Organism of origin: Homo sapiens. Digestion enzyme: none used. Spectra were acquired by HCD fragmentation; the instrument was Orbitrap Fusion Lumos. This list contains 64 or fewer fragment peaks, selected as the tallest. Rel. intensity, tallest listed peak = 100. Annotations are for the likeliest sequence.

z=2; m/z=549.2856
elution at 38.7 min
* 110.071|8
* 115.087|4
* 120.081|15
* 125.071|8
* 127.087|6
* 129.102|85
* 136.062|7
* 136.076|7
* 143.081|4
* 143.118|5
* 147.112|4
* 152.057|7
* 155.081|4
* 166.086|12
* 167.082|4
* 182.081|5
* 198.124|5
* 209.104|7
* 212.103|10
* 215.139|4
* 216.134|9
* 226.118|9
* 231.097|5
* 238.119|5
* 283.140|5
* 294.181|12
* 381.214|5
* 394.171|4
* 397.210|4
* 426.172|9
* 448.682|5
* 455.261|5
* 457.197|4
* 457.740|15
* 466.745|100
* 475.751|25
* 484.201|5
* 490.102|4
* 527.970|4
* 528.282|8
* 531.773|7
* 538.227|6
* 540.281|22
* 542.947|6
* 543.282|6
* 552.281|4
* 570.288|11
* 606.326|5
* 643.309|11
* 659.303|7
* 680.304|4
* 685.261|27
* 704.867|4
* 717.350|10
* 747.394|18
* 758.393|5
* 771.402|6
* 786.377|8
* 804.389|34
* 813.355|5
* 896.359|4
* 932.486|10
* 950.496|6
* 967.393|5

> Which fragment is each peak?
y1: 166.086
y2: 294.181
y3: 381.214
y4: 528.282
y5: 643.309
y6: 771.402
b4: 455.261
b5: 570.288
b6: 717.350
b7: 804.389
b8: 932.486
b8++: 466.745
b5-H2O: 552.281
b7-H2O: 786.377
b8-H2O++: 457.740
precursor-H2O++: 540.281
internal SK-H2O: 198.124
internal SK: 216.134
F immonium: 120.081

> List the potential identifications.
(-17.03)-QSKKDFSKF, 0.99

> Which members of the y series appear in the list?
y1, y2, y3, y4, y5 and y6.

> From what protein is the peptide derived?
Protein lifeguard 4 (TMBIM4, Q9HC24), residues 144 to 152.